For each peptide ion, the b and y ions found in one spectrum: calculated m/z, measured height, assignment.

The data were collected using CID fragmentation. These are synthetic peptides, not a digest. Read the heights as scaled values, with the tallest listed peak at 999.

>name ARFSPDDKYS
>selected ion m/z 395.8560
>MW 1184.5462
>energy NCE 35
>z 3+
Peak,m/z,Relative intensity,annotation
1,917.448,9,b8
2,789.353,6,b7
3,724.315,97,y6
4,674.326,12,b6
5,627.262,311,y5
6,559.299,3,b5
7,540.759,209,b9++
8,512.235,437,y4
9,479.711,33,y8++
10,462.246,999,b4
11,459.227,20,b8++
12,406.177,22,y7++
13,397.208,2,y3
14,395.180,2,b7++
15,375.214,57,b3
16,362.661,973,y6++
17,337.666,473,b6++
18,280.153,201,b5++
19,269.113,31,y2
20,256.621,17,y4++
21,231.627,102,b4++
22,228.146,57,b2
23,199.108,8,y3++
24,188.111,1,b3++
//

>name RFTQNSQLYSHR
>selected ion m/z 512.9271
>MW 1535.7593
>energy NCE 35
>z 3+
Peak,m/z,Relative intensity,annotation
1,1225.596,7,b10
2,1138.564,11,b9
3,1004.491,7,y8
4,975.501,112,b8
5,890.448,30,y7
6,862.417,282,b7
7,803.416,152,y6
8,734.358,107,b6
9,690.836,68,y11++
10,681.831,42,b11++
11,675.357,605,y5
12,647.326,310,b5
13,613.302,26,b10++
14,569.786,31,b9++
15,566.778,6,y9++
16,562.273,999,y4
17,533.283,202,b4
18,502.749,62,y8++
19,488.254,207,b8++
20,445.728,143,y7++
21,431.712,51,b7++
22,405.224,128,b3
23,402.212,30,y6++
24,399.210,420,y3
25,367.683,337,b6++
26,338.182,115,y5++
27,324.167,63,b5++
28,312.178,99,y2
29,304.177,64,b2
30,281.640,107,y4++
31,267.145,17,b4++
32,203.116,1,b3++
33,200.109,35,y3++
34,175.119,63,y1
35,156.593,3,y2++
//

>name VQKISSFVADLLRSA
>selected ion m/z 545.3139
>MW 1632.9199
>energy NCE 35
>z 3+
Peak,m/z,Relative intensity,annotation
1,1188.662,6,b11
2,1075.578,48,b10
3,991.557,5,y9
4,960.551,25,b9
5,889.514,96,b8
6,844.489,27,y8
7,790.446,113,b7
8,772.943,210,b14++
9,767.933,28,y14++
10,745.420,440,y7
11,729.427,999,b13++
12,703.904,148,y13++
13,674.383,470,y6
14,651.377,145,b12++
15,643.377,37,b6
16,639.856,17,y12++
17,594.835,481,b11++
18,583.314,12,y11++
19,559.356,223,y5
20,556.345,26,b5
21,538.293,106,b10++
22,496.282,56,y9++
23,480.779,354,b9++
24,469.313,47,b4
25,446.272,719,y4
26,445.261,383,b8++
27,422.748,77,y8++
28,395.727,44,b7++
29,373.214,97,y7++
30,356.229,36,b3
31,337.695,22,y6++
32,333.188,346,y3
33,322.192,6,b6++
34,280.182,20,y5++
35,278.676,1,b5++
36,235.160,5,b4++
37,228.134,51,b2
38,177.087,62,y2
//

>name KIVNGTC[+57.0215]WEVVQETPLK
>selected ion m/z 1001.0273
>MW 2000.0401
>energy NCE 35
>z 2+
Peak,m/z,Relative intensity,annotation
1,1872.952,47,y16
2,1854.942,47,b16
3,1759.868,189,y15
4,1741.858,19,b15
5,1660.800,349,y14
6,1644.805,336,b14
7,1546.757,326,y13
8,1543.757,230,b13
9,1489.736,159,y12
10,1414.715,106,b12
11,1388.688,382,y11
12,1286.656,379,b11
13,1228.657,351,y10
14,1187.588,209,b10
15,1088.519,186,b9
16,1042.578,270,y9
17,959.477,648,b8
18,936.980,999,y16++
19,913.535,319,y8
20,880.438,176,y15++
21,871.433,234,b15++
22,814.467,511,y7
23,773.397,125,b7
24,772.382,96,b13++
25,745.371,75,y12++
26,715.398,399,y6
27,707.861,33,b12++
28,613.367,65,b6
29,594.298,48,b10++
30,587.340,116,y5
31,512.319,90,b5
32,480.242,20,b8++
33,458.297,264,y4
34,457.271,7,y8++
35,455.298,61,b4
36,357.250,258,y3
37,341.255,103,b3
//

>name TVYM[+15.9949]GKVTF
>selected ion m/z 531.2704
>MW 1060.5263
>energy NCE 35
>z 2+
Peak,m/z,Relative intensity,annotation
1,960.486,2,y8
2,896.455,198,b8
3,861.417,422,y7
4,795.407,167,b7
5,698.354,77,y6
6,696.339,69,b6
7,568.244,6,b5
8,551.319,102,y5
9,511.222,58,b4
10,494.297,10,y4
11,480.747,19,y8++
12,448.731,142,b8++
13,431.212,999,y7++
14,398.207,4,b7++
15,366.202,17,y3
16,364.187,29,b3
17,349.681,2,y6++
18,348.673,10,b6++
19,276.163,1,y5++
20,267.134,114,y2
21,247.652,2,y4++
22,201.123,105,b2
23,166.086,76,y1
//

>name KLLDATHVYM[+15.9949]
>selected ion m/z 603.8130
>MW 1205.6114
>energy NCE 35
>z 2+
Peak,m/z,Relative intensity,annotation
1,1078.524,304,y9
2,1041.573,363,b9
3,965.440,428,y8
4,878.509,999,b8
5,852.356,281,y7
6,779.441,375,b7
7,737.329,294,y6
8,666.292,130,y5
9,642.382,139,b6
10,565.244,211,y4
11,541.334,104,b5
12,521.290,606,b9++
13,483.223,9,y8++
14,470.297,267,b4
15,439.758,356,b8++
16,428.185,149,y3
17,390.224,150,b7++
18,369.168,33,y6++
19,355.270,73,b3
20,329.117,728,y2
21,242.186,60,b2
//

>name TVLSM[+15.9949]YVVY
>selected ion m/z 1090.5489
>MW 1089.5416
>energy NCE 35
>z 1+
Peak,m/z,Relative intensity,annotation
1,989.501,1,y8
2,909.475,999,b8
3,890.433,58,y7
4,810.407,212,b7
5,777.349,26,y6
6,711.338,69,b6
7,690.317,12,y5
8,548.275,125,b5
9,543.281,6,y4
10,401.239,5,b4
11,380.218,11,y3
//

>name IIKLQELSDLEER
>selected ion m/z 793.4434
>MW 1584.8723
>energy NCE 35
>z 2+
Peak,m/z,Relative intensity,annotation
1,1472.796,2,y12
2,1411.768,29,b12
3,1359.711,85,y11
4,1282.725,65,b11
5,1231.616,454,y10
6,1153.683,32,b10
7,1118.532,481,y9
8,1040.599,125,b9
9,990.474,324,y8
10,925.572,51,b8
11,861.431,278,y7
12,838.540,108,b7
13,748.347,313,y6
14,736.901,131,y12++
15,725.456,105,b6
16,706.388,6,b12++
17,680.359,999,y11++
18,661.315,111,y5
19,641.866,5,b11++
20,616.312,3,y10++
21,596.413,60,b5
22,577.345,6,b10++
23,546.288,198,y4
24,495.741,5,y8++
25,468.354,163,b4
26,463.289,2,b8++
27,433.204,40,y3
28,431.219,1,y7++
29,374.677,1,y6++
30,363.231,3,b6++
31,355.270,39,b3
32,304.162,90,y2
33,227.175,2,b2
//

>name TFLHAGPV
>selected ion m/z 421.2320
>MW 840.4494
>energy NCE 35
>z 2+
Peak,m/z,Relative intensity,annotation
1,740.409,35,y7
2,724.378,6,b7
3,627.325,100,b6
4,593.341,999,y6
5,570.303,26,b5
6,499.266,70,b4
7,480.257,64,y5
8,370.708,33,y7++
9,362.692,117,b7++
10,362.207,19,b3
11,343.198,52,y4
12,314.166,2,b6++
13,297.174,6,y6++
14,285.655,1,b5++
15,272.160,22,y3
16,250.137,32,b4++
17,249.123,282,b2
18,215.139,108,y2
//

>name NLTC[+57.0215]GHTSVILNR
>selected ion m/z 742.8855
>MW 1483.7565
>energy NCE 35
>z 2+
Peak,m/z,Relative intensity,annotation
1,1310.652,33,b12
2,1257.637,181,y11
3,1196.609,131,b11
4,1156.589,390,y10
5,1083.525,229,b10
6,996.559,479,y9
7,970.441,115,b9
8,939.537,265,y8
9,871.373,50,b8
10,802.478,403,y7
11,784.341,123,b7
12,701.430,286,y6
13,685.864,145,y12++
14,683.293,168,b6
15,629.322,999,y11++
16,614.398,299,y5
17,578.798,270,y10++
18,546.234,74,b5
19,542.266,23,b10++
20,515.330,305,y4
21,489.213,30,b4
22,470.272,43,y8++
23,402.246,235,y3
24,351.219,30,y6++
25,342.150,16,b6++
26,329.182,61,b3
27,289.162,42,y2
28,228.134,36,b2
//

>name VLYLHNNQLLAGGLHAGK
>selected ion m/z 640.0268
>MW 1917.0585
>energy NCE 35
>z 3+
Peak,m/z,Relative intensity,annotation
1,1506.843,3,b14
2,1292.707,3,y13
3,1279.716,5,b11
4,1208.679,37,b10
5,1178.664,3,y12
6,1095.595,185,b9
7,1064.621,16,y11
8,982.510,160,b8
9,936.562,89,y10
10,886.484,45,b17++
11,857.973,221,b16++
12,854.452,240,b7
13,853.460,761,y16++
14,823.478,597,y9
15,822.454,231,b15++
16,771.929,258,y15++
17,740.409,41,b6
18,715.387,367,y14++
19,710.394,999,y8
20,697.383,30,b13++
21,646.857,16,y13++
22,626.366,143,b5
23,604.843,385,b10++
24,589.836,61,y12++
25,582.336,267,y6
26,548.301,629,b9++
27,532.814,29,y11++
28,525.314,163,y5
29,491.759,418,b8++
30,489.307,23,b4
31,468.785,49,y10++
32,427.730,34,b7++
33,412.243,274,y9++
34,412.230,274,y4
35,376.223,56,b3
36,370.708,5,b6++
37,355.701,64,y8++
38,320.182,33,y7++
39,291.672,32,y6++
40,275.171,30,y3
41,263.161,6,y5++
42,213.160,53,b2
43,204.134,25,y2
//

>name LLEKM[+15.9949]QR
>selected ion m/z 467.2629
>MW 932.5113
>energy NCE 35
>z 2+
Peak,m/z,Relative intensity,annotation
1,820.435,79,y6
2,759.407,30,b6
3,707.350,524,y5
4,631.348,45,b5
5,578.308,266,y4
6,450.213,999,y3
7,410.721,359,y6++
8,356.218,117,b3
9,354.179,99,y5++
10,303.178,184,y2
11,289.658,65,y4++
12,227.175,136,b2
13,175.119,108,y1
//

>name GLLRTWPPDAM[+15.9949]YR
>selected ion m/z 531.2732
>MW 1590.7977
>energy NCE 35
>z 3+
Peak,m/z,Relative intensity,annotation
1,1051.467,1,y8
2,1036.557,1,b9
3,921.531,4,b8
4,865.387,124,y7
5,824.478,21,b7
6,768.334,555,y6
7,767.895,53,y12++
8,727.425,572,b6
9,711.353,194,y11++
10,709.350,44,b12++
11,671.282,85,y5
12,654.811,41,y10++
13,627.819,55,b11++
14,576.761,21,y9++
15,556.255,67,y4
16,554.301,42,b10++
17,541.346,37,b5
18,526.237,9,y8++
19,518.782,269,b9++
20,485.218,80,y3
21,461.269,85,b8++
22,440.298,65,b4
23,433.197,999,y7++
24,412.742,810,b7++
25,384.671,69,y6++
26,364.216,160,b6++
27,338.182,21,y2
28,336.145,11,y5++
29,284.197,12,b3
30,271.176,27,b5++
31,243.112,27,y3++
32,220.653,4,b4++
33,175.119,55,y1
34,171.113,16,b2
//

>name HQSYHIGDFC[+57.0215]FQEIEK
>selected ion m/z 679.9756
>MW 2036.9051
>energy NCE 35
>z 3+
Peak,m/z,Relative intensity,annotation
1,1772.795,2,y14
2,1685.763,3,y13
3,1649.680,3,b13
4,1522.699,11,y12
5,1392.579,11,b11
6,1385.641,164,y11
7,1272.557,974,y10
8,1245.511,24,b10
9,1215.535,184,y9
10,1100.508,483,y8
11,1085.480,66,b9
12,953.440,583,y7
13,950.930,639,y15++
14,946.407,518,b15++
15,938.411,92,b8
16,886.901,693,y14++
17,881.886,390,b14++
18,843.385,55,y13++
19,825.344,800,b13++
20,823.385,35,b7
21,793.409,480,y6
22,766.363,127,b6
23,761.853,146,y12++
24,760.822,306,b12++
25,696.793,96,b11++
26,693.324,249,y11++
27,653.279,999,b5
28,646.341,198,y5
29,623.259,466,b10++
30,608.271,43,y9++
31,550.758,109,y8++
32,543.244,310,b9++
33,518.282,169,y4
34,516.220,195,b4
35,477.223,64,y7++
36,469.709,959,b8++
37,412.196,160,b7++
38,397.208,23,y6++
39,389.239,140,y3
40,383.685,272,b6++
41,353.157,38,b3
42,327.143,585,b5++
43,276.155,103,y2
44,266.125,137,b2
45,195.123,2,y3++
//